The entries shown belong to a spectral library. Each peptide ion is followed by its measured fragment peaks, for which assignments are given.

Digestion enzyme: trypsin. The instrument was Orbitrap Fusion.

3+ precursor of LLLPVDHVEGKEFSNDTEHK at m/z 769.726
199.180|3547 (a2)
227.175|4960 (b2)
284.172|682 (y2)
340.260|683 (b3)
482.693|425
511.254|1050
514.263|875 (y4)
548.283|934 (internal-PVDHV)
624.340|390
650.640|535
656.642|3418 (y17+++)
677.322|420 (internal-PVDHVE)
688.333|437
694.336|2035 (y18+++)
708.328|598
716.861|1140
717.334|1468
717.823|359
734.698|609
760.364|396 (y13++)
798.968|463
828.883|1284 (y14++)
830.378|529
871.507|350
886.397|749 (y15++)
905.424|361
905.940|427
911.420|380
920.412|528
935.930|528 (y16++)
936.441|743
969.163|394
975.457|1682 (y17-H2O++)
977.439|722 (y8)
984.460|9999 (y17++)
1032.493|544 (y18-NH3++)
1041.001|2739 (y18++)
1106.482|733 (y9)
1292.579|399
1420.633|511 (y12)
P(correct): 99%